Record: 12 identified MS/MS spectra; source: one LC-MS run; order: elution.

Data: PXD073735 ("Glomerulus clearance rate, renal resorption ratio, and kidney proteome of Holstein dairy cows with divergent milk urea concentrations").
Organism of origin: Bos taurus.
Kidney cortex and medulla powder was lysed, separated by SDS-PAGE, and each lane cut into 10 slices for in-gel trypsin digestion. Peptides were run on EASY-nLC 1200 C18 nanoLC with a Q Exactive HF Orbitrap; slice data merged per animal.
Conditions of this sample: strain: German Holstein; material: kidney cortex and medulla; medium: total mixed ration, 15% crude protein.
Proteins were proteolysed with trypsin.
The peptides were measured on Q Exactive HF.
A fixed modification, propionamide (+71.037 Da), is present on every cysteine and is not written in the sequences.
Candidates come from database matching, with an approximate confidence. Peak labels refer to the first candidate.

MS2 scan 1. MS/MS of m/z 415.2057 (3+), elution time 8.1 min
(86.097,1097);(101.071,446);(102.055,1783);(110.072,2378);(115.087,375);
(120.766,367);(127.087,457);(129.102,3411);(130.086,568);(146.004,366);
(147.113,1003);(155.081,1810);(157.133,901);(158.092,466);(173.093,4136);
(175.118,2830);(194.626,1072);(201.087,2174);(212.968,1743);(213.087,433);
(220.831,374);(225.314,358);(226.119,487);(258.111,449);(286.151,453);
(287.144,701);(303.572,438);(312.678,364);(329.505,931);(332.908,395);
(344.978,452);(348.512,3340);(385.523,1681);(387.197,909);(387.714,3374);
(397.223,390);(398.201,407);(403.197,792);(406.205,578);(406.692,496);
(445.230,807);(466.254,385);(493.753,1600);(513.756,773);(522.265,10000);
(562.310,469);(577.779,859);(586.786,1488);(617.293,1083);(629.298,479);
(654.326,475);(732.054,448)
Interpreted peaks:
522.265,y_9++
173.093,a_2
387.714,y_6++
348.512,y_9+++
175.118,y_1
201.087,b_2
155.081,int(GP)
102.055,immonium E
493.753,y_8++
586.786,y_10++
194.626,y_3++
329.505,y_8+++
577.779,y_10-H2O++
445.230,y_7++
513.756,y_9-NH3++
629.298,y_5-NH3
158.092,y_1-NH3
127.087,int(GP-CO)
258.111,b_3
213.087,int(PD)
398.201,int(GPDK)
Rank 1: AEGPDKEEGRR
Confidence in the match: 0.99

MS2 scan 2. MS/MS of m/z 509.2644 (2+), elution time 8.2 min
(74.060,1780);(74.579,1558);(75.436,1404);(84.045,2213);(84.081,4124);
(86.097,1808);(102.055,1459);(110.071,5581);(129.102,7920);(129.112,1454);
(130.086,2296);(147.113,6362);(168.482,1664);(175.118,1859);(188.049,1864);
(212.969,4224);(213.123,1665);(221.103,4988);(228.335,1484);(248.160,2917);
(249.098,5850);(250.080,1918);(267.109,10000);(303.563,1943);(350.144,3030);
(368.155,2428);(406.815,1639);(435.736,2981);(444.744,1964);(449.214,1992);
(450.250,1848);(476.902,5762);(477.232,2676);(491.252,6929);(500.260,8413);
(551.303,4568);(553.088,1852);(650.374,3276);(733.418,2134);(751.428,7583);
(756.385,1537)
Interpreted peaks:
267.109,b_2
500.260,p-H2O++
129.102,y_1-H2O
751.428,y_7
147.113,y_1
249.098,b_2-H2O
110.071,immonium H
551.303,y_5
84.081,immonium K-NH3
650.374,y_6
350.144,b_3-H2O
435.736,y_8-H2O++
248.160,y_2
368.155,b_3
130.086,y_1-NH3
84.045,immonium E-H2O
733.418,y_7-H2O
449.214,b_4-H2O
444.744,y_8++
450.250,y_4
74.060,immonium T
102.055,a_1
Rank 1: EHTVTTTTK
Confidence in the match: 0.99

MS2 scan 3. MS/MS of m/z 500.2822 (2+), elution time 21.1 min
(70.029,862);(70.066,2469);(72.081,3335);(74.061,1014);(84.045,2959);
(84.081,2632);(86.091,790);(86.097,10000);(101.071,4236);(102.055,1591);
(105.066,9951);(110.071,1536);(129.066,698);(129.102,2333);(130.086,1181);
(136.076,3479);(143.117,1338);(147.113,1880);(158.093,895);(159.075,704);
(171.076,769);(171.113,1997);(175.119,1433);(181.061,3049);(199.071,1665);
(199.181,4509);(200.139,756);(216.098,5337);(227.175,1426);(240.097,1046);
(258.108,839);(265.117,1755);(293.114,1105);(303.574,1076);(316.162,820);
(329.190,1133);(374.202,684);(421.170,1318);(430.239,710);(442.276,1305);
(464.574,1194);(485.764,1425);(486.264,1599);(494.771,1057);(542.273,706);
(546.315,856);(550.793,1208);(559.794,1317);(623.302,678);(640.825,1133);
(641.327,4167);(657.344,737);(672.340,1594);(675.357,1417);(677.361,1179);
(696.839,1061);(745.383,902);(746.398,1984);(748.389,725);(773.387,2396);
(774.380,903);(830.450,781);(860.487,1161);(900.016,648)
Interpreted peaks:
86.097,immonium L/I
199.181,a_2
101.071,immonium Q
84.045,immonium Q-NH3
70.066,immonium P
773.387,y_7
672.340,y_6
175.119,y_1
227.175,b_2
329.190,y_3
74.061,immonium T
158.093,y_1-NH3
Rank 1: LLTTNQPGR
Confidence in the match: 0.95

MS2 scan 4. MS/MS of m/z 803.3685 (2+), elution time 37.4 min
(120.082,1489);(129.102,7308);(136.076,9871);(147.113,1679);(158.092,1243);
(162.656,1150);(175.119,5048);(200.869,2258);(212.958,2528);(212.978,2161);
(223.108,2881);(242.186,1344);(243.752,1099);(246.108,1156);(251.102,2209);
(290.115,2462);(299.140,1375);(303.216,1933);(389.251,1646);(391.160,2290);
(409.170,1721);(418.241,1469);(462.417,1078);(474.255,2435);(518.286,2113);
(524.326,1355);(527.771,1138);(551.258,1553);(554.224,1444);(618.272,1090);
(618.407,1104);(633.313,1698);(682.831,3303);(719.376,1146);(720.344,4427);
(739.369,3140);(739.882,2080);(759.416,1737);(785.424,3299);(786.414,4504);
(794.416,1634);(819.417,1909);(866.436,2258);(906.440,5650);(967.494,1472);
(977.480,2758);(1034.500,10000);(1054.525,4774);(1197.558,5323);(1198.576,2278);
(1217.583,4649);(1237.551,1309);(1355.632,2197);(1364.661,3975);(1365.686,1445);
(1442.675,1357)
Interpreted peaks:
1034.500,y_10
136.076,immonium Y
129.102,y_1-H2O
906.440,y_8
1197.558,y_11
720.344,y_6
223.108,a_2
977.480,y_9
290.115,b_3-H2O
391.160,b_4-H2O
251.102,b_2
1355.632,y_13
518.286,y_4
819.417,y_7
409.170,b_4
633.313,y_5
147.113,y_1
554.224,b_5-H2O
1442.675,y_14
242.186,y_2-H2O
246.108,int(SGT)
Rank 1: YSGTYGASVSDEELK
Confidence in the match: 0.99

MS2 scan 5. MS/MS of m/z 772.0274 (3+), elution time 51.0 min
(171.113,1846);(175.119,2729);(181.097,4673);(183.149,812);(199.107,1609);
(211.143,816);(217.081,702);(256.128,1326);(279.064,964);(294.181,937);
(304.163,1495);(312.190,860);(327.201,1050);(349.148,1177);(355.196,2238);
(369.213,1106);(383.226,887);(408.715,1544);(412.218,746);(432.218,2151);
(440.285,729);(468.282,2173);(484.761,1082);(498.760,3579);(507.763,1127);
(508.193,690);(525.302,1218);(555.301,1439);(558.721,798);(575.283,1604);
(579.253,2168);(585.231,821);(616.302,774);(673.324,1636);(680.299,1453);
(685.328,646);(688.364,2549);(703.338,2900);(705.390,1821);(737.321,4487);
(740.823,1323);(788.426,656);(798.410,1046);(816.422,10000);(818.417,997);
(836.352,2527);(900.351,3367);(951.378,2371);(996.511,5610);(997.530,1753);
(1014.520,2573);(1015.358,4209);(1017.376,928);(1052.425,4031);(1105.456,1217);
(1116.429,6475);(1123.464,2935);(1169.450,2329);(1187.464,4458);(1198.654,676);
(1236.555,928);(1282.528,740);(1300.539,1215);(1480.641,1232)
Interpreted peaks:
816.422,b_9
181.097,y_3++
175.119,y_1
575.283,y_10++
304.163,y_2
680.299,b_14++
740.823,y_13-H2O++
1480.641,y_13-H2O
525.302,b_6-H2O
798.410,b_9-H2O
1236.555,y_11
412.218,b_5-H2O
Rank 1: GTVATLDGTFDSHGVFFSNGER
Confidence in the match: 0.90

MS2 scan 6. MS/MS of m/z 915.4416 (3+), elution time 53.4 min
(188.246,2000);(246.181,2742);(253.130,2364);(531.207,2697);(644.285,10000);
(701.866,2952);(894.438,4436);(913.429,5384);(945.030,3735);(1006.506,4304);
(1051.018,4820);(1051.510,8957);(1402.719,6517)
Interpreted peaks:
644.285,b_5
1051.510,y_20++ M+1
1402.719,y_12
913.429,b_8
1051.018,y_20++
1006.506,y_8
701.866,y_12++
246.181,y_2
531.207,b_4
Rank 1: [Acetyl]-M[Oxidation]FHGIPATPGM[Oxidation]GAPGNKPELYEEVK
Confidence in the match: 0.90

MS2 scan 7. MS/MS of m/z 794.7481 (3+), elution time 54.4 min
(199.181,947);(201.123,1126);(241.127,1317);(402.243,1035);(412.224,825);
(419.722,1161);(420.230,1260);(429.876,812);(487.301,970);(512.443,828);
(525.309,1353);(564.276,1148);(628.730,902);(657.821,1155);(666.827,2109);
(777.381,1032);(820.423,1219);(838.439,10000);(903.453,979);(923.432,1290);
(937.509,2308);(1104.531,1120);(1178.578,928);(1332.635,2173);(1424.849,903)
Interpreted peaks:
838.439,y_7
937.509,y_8
1332.635,b_14
666.827,b_14++
525.309,y_4
820.423,y_7-H2O
419.722,y_7++
657.821,b_14-H2O++
564.276,int(PTDIH)
201.123,int(TV)
1104.531,b_12
412.224,y_3
Rank 1: AGGMATTGKETVLDIVPTDIHQK
Confidence in the match: 0.90

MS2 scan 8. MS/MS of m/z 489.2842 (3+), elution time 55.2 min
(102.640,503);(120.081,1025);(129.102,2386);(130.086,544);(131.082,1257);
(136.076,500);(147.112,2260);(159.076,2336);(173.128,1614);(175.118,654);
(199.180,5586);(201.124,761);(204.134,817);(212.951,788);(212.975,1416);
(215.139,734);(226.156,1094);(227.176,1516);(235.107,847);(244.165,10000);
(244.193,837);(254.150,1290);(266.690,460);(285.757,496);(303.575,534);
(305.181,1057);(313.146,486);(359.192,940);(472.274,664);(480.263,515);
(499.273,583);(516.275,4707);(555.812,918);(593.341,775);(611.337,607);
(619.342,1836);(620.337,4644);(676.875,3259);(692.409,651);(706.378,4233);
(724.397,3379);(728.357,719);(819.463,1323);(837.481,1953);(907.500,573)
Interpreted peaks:
199.180,a_2
516.275,y_5
620.337,y_11++
676.875,y_12++
129.102,y_1-H2O
147.112,y_1
227.176,b_2
305.181,y_3
555.812,y_10++
204.134,y_2
728.357,y_7
611.337,y_11-H2O++
499.273,y_9++
130.086,y_1-NH3
Rank 1: ILELLRPDPNTGK
Confidence in the match: 0.99
Likely co-fragmented peptide: ASLSFLDPK [z=2] - b_2 159.076, y_2 244.165, b_4 359.192, y_4 472.274, b_6 619.342, y_6 706.378, y_7 819.463

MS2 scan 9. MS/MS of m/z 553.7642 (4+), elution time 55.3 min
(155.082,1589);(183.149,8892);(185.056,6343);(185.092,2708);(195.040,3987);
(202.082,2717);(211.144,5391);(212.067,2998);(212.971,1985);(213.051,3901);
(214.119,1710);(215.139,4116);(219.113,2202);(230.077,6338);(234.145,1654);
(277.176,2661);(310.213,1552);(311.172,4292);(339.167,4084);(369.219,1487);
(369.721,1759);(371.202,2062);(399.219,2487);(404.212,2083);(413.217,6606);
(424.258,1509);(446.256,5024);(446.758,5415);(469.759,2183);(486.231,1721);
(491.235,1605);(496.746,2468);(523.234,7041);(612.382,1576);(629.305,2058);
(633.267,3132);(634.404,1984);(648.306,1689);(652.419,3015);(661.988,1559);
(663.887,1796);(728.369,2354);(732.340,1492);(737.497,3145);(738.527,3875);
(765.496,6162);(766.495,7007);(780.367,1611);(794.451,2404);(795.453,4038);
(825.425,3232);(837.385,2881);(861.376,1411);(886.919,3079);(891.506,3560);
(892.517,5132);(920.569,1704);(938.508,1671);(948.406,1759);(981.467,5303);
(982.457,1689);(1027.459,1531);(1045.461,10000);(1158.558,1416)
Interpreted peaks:
1045.461,y_9
523.234,y_9++
230.077,b_2
981.467,y_9-CH4SO
213.051,b_2-NH3
633.267,y_5
886.919,y_15++
212.067,b_2-H2O
837.385,y_14++
202.082,a_2
371.202,y_3
629.305,y_16+++
948.406,y_8
486.231,y_4
648.306,y_11++
234.145,y_2
780.367,y_13++
491.235,y_9-CH4SO++
310.213,int(PLV)
1027.459,y_9-H2O
424.258,int(NPLV)
732.340,y_6
1158.558,y_10
861.376,y_7
Rank 1: DNPLVNYTHLPSEVM[Oxidation]DHSK
Confidence in the match: 0.99
Likely co-fragmented peptide: VRPVLSLPGPSPALPR [z=3] - b_6 652.419, b_7 765.496, y_8 794.451, y_9 891.506

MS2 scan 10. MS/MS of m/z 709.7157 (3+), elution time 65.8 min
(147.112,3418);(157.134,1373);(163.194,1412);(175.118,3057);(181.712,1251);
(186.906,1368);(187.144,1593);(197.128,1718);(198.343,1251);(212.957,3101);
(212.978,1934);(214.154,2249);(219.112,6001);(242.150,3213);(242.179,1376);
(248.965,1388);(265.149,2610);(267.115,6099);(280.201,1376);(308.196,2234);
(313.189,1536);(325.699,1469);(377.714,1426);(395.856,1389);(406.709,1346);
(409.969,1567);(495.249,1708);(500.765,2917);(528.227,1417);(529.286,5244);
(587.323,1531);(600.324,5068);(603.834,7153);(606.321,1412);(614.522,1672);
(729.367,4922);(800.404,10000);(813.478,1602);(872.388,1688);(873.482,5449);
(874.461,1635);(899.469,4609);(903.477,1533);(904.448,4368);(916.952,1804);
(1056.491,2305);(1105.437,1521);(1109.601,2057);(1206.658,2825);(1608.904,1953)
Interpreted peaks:
800.404,y_7
603.834,y_11++
529.286,y_4
600.324,y_5
729.367,y_6
899.469,y_8
904.448,b_9-NH3
242.150,b_2
175.118,y_1
500.765,b_10-H2O++
1206.658,y_11
265.149,y_4++
214.154,a_2
308.196,int(PPL)
1109.601,y_10
313.189,b_3
606.321,b_12-NH3++
Rank 1: QLAALGHTEPPLVAEAPWAR
Confidence in the match: 0.99

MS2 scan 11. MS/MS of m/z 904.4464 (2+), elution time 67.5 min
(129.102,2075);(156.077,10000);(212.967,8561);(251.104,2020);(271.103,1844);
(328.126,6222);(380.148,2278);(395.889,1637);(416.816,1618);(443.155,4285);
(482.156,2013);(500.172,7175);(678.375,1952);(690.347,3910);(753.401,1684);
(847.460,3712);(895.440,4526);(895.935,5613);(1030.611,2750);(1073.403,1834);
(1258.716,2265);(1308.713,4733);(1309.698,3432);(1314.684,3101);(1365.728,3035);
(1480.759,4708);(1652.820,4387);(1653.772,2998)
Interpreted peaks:
156.077,y_1
500.172,y_5
328.126,y_3
895.935,p-NH3++
1308.713,b_12
1480.759,b_14
895.440,p-H2O++
1652.820,b_16
443.155,y_4
690.347,y_13++
1365.728,b_13
482.156,y_5-H2O
271.103,y_2
Rank 1: DIAEARPELSLLGDGDH
Confidence in the match: 0.90

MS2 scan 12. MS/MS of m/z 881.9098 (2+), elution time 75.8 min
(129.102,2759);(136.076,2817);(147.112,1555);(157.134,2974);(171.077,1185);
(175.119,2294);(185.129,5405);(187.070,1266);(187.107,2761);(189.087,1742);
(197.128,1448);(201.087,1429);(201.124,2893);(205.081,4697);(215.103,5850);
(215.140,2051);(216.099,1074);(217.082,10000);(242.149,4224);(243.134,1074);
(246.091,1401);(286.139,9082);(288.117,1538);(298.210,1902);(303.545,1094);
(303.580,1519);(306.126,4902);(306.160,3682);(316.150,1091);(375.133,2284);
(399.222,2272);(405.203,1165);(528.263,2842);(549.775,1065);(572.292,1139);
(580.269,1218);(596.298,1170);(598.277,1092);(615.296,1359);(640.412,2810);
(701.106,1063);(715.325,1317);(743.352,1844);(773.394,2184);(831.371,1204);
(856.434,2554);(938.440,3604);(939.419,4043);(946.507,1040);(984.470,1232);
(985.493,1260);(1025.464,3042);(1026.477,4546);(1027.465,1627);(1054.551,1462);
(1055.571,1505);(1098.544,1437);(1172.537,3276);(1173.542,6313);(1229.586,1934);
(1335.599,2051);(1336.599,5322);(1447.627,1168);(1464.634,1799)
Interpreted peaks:
286.139,b_3
215.103,b_2
306.126,y_3
205.081,y_2
528.263,b_5
187.107,a_2
856.434,b_8
375.133,int(NME)
399.222,b_4
1229.586,b_11
743.352,b_7
288.117,y_3-H2O
1098.544,b_10
615.296,b_6
187.070,y_2-H2O
405.203,y_4
316.150,int(VTD)
Rank 1: DVALESQLQNMEVTDA
Confidence in the match: 0.99
Likely co-fragmented peptide: ALIQYFSPYVSADMR [z=2] - y_1 175.119, b_2 185.129, b_3 298.210, y_2 306.160, y_8 938.440, y_9 1025.464, y_10 1172.537, y_11 1335.599